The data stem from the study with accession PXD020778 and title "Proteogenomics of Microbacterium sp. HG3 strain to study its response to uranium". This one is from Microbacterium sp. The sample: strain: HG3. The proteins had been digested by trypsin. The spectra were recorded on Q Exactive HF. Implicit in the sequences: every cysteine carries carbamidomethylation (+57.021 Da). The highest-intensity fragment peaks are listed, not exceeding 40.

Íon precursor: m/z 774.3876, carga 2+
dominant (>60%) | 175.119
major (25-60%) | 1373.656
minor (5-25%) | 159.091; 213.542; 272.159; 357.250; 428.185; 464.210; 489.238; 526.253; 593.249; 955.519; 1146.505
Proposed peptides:
* ITGIADIRDESSDR, good, 90%
Monoisotopic mass: 1546.7587 Da
Cleavages seen: 5 of 13
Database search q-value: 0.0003
Order not fixed by the main ion series: I1-G3, I4-D6, I7-D9, S11-D13
Interpreted peaks:
ion	m/z
y1	175.119
b3	272.159
y4	464.210
y8²⁺	489.238
y5	593.249
b9	955.519
y10-NH3	1146.505
b13	1373.656